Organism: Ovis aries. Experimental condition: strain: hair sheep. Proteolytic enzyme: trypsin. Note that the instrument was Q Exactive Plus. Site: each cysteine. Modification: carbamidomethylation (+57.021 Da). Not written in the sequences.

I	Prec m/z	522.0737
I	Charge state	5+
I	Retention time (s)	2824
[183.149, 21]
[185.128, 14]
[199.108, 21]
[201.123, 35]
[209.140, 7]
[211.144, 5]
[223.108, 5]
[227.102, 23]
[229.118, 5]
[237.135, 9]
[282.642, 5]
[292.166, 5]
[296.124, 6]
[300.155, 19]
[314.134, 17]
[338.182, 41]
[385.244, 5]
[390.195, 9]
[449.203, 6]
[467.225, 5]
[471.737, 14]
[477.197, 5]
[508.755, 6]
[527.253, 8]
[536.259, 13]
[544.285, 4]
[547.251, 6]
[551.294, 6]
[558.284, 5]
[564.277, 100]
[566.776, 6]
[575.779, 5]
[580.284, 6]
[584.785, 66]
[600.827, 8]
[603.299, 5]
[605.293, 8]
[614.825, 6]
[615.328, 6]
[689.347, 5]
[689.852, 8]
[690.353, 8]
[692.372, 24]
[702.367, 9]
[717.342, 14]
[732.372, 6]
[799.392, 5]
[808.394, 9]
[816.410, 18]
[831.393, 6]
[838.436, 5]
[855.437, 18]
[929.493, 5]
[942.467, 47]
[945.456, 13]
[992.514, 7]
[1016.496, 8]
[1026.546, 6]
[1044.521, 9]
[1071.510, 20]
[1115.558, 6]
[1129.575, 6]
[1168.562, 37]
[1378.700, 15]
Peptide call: IADINSQLHHVPLPESYKPEYR
Chance of being right: 99%
Mods: none | Chemical formula: C118H180N32O35 | Calculated monoisotopic mass: 2605.3289 Da | Explained intensity: 79% | Precursor neutral mass: 2605.332 Da | Order not fixed by the main ion series: I1-A2, I4-H9, P12-L13, Y21-R22
Assigned peaks: 183.15 = int. PL-CO | 185.13 = b2 | 199.11 = int. PE-CO | 201.12 = int. DI-CO | 209.14 = int. HV-CO | 211.14 = int. PL | 227.10 = int. PE | 229.12 = int. DI | 237.14 = int. HV | 282.64 = y4++ | 292.17 = int. YK | 296.12 = int. PES-H2O | 300.16 = b3 | 314.13 = int. PES | 338.18 = y2 | 390.20 = y9+++ | 467.23 = y3 | 471.74 = y7++ | 477.20 = int. PESY | 527.25 = y8-H2O++ | 536.26 = y8++ | 547.25 = y4-NH3 | 564.28 = y4 | 575.78 = y9-H2O++ | 584.79 = y9++ | 605.29 = int. PESYK | 614.83 = b11++ | 615.33 = b11++ isotope | 689.85 = y11++ | 690.35 = y11++ isotope | 692.37 = y5 | 838.44 = b8-NH3 | 855.44 = y6 | 942.47 = y7 | 992.51 = b9 | 1071.51 = y8 | 1129.58 = b10 | 1168.56 = y9 | 1378.70 = y11